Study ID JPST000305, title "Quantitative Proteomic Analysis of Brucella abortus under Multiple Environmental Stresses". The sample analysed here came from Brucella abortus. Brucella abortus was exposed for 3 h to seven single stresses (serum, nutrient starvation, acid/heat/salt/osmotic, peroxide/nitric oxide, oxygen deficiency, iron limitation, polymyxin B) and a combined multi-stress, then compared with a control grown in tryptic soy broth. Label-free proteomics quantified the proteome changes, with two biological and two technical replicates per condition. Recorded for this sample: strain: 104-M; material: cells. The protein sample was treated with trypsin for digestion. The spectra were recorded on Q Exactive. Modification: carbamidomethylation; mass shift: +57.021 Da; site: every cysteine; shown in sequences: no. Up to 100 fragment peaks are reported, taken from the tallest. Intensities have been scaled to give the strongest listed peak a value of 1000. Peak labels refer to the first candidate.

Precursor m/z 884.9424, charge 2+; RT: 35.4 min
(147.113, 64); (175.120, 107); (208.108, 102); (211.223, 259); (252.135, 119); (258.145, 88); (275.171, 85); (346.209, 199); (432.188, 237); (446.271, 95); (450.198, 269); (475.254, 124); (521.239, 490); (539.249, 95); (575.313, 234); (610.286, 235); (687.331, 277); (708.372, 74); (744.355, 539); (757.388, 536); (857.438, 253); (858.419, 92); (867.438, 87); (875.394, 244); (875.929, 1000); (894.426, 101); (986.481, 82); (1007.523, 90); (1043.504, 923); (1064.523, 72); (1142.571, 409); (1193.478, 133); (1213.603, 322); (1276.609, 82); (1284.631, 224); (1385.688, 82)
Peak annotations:
147.113	y1
275.171	y2
346.209	y3
475.254	y4
687.331	y6
744.355	y7
857.438	y8
986.481	y9
1043.504	y10
1142.571	y11
1213.603	y12
1284.631	y13
1385.688	y14
258.145	y2-NH3
208.108	b2-H2O
539.249	b6-NH3
610.286	b7-NH3
708.372	b8-H2O
894.426	b10-H2O
1007.523	b11-H2O
1064.523	b12-H2O
1276.609	b14-H2O
875.929	p-H2O^2
Peptide call: QPASTAAVGELGPDEAQK
Estimated probability: 99%
Molecular formula: C74H121N21O29
Share of listed intensity explained: 66%
Measured neutral mass: 1767.870 Da
Residues whose order the peaks leave open: Q1-S4, P13-D14